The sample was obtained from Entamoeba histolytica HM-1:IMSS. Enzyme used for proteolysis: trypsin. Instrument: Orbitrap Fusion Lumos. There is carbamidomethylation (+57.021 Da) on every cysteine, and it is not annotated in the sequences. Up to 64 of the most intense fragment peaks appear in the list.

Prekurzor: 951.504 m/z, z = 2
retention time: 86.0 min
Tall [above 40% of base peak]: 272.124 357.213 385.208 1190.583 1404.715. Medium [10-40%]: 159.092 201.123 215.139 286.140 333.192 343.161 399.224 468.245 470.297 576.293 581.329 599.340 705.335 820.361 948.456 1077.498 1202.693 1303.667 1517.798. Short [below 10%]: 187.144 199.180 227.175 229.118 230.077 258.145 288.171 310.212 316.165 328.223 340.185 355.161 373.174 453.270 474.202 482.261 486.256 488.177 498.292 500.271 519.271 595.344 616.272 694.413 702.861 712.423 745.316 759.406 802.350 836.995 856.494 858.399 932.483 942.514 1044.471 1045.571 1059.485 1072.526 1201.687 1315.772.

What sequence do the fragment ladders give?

Precursor record: m/z 951.504 | charge 2+ | neutral mass 1900.993 Da.

From a start of water plus a proton (19.018), the y ions read from the C-terminal end:
y2 333.192: +314.174 = a gap that may be K + W (this step gives no order)
y3 519.271: +186.079 = W
y4 576.293: +57.022 = G
y5 705.335: +129.042 = E
y6 820.361: +115.026 = D
y7 948.456: +128.095 = K
y8 1077.498: +129.042 = E
y9 1190.583: +113.085 = L/I
y10 1303.667: +113.084 = L/I
y11 1404.715: +101.048 = T
y12 1517.798: +113.083 = L/I
MH+ minus the last y ion: 384.20 = residues not identified by this step

b series, N-terminal end first, starting from the mass of a proton (1.007):
b 272.124: +271.117 = a gap that may be D + R (this step gives no order)
b 385.208: +113.084 = L/I
b 498.292: +113.084 = L/I
b 599.340: +101.048 = T
b 712.423: +113.083 = L/I

What the steps support is {271.117}LLTLLEKDEGW{314.174}; they leave the rest open. L is written for L/I.

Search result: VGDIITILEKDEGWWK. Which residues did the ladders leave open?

- VGD: calculated 271.117, observed 271.117
- WK: calculated 314.174, observed 314.174
Whole peptide: calculated 1900.993 Da, measured 1900.993.

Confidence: near certain, 99%
Annotation:
ion	m/z
b3	272.124
y11	1404.715
a4	357.213
y9	1190.583
b4	385.208
immonium W	159.092
y8	1077.498
y2	333.192
y10	1303.667
y12	1517.798
b6-H2O	581.329
y7	948.456
y5	705.335
y6	820.361
y4	576.293
internal-GDI	286.140
internal-DI-CO	201.123
internal-IT	215.139
b6	599.340
internal-GDII	399.224
a5	470.297
b7-H2O	694.413
y12++	759.406
internal-LEKD	486.256
b5	498.292
internal-IIT-H2O	310.212
internal-IT-CO	187.144
y11++	702.861
internal-IIT	328.223
internal-II-CO	199.180
internal-II	227.175
y6-H2O	802.350
b7	712.423
y8-H2O	1059.485
internal-EK	258.145
internal-DI	229.118
y3	519.271
internal-DEGW	488.177
internal-EKD	373.174
y2-NH3	316.165
internal-EKD-H2O	355.161